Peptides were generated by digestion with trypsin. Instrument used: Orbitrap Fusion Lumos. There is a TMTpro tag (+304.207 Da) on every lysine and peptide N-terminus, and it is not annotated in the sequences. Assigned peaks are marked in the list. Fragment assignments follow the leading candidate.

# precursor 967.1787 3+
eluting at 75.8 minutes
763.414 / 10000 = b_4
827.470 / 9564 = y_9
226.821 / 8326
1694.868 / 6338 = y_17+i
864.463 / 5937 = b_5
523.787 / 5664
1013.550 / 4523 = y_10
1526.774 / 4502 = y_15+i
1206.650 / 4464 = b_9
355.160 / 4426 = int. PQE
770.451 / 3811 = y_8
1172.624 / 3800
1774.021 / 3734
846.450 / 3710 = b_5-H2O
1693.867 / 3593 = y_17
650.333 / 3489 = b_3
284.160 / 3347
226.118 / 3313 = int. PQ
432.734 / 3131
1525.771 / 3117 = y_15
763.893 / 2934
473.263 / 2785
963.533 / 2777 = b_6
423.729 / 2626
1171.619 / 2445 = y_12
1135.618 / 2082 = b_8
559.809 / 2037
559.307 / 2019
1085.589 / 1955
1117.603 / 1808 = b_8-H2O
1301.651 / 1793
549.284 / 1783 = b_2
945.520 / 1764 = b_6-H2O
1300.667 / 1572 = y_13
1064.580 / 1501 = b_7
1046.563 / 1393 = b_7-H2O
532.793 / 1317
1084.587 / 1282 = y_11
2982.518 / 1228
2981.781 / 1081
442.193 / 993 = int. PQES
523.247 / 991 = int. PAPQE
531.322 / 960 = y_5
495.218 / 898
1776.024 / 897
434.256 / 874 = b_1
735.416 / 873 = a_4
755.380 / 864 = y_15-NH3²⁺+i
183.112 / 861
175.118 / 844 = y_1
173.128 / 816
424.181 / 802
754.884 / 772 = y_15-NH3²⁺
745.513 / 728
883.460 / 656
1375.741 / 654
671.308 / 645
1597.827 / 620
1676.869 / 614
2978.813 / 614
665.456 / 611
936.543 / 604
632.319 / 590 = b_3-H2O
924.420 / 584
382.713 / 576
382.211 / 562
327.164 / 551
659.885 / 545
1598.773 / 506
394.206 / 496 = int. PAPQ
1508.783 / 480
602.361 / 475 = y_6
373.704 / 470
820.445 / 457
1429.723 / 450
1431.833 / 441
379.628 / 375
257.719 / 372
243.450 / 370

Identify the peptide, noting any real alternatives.
  EDTITVTAAPAPQESAWGPAATIAAR, probability 99%

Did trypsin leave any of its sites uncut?
Missed sites: 0.

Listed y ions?
y1, y5, y6, y8, y9, y10, y11, y12, y13, y15 and y17.

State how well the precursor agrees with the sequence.
Against the calculated m/z of 967.1755, the error is +3.3 ppm.